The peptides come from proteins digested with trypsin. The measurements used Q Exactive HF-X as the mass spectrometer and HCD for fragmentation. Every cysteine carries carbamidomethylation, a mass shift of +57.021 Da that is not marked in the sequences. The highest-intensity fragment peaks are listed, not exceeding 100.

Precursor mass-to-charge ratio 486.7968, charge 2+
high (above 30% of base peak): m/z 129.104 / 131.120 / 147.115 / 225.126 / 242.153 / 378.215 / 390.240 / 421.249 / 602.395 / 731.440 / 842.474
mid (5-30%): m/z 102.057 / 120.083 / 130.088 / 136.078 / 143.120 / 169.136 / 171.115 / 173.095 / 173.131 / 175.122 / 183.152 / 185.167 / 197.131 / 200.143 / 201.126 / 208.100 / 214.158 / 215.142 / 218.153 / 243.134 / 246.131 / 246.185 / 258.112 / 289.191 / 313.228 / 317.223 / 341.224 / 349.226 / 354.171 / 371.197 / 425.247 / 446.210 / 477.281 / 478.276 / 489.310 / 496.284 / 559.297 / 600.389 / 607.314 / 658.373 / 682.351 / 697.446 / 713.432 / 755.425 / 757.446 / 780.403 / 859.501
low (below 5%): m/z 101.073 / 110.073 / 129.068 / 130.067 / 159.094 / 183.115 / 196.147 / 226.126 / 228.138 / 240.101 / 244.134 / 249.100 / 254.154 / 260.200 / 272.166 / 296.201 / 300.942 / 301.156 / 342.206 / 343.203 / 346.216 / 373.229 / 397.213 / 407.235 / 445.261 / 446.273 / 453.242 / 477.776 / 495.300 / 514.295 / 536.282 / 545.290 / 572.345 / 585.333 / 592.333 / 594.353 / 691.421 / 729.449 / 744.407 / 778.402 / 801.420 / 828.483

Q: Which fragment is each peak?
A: y1 +K (147.115), y2 +A (218.153), y3 +A (289.191), y4 +T (390.240), y5 +V (489.310), y6 +L (602.395), y7 +E (731.440), y8 +Q (859.501), b2 +LQ (242.153), b3 +E (371.197), y1-H2O (129.104), y1-NH3 (130.088), y2-H2O (200.143), y2-NH3 (201.126), y3-NH3 (272.166), y7-H2O (713.432), y8-NH3 (842.474), y8-H2O^2 (421.249), b2-NH3 (225.126), b3-NH3 (354.171), a2 (214.158), a3 (343.203), int TA (173.095), int QE-H2O (240.101), int TAA (244.134), int QE (258.112), int ELV (342.206), imm. Q (101.073), imm. E (102.057)

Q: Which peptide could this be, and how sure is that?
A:
  LQELVTAAK, 99%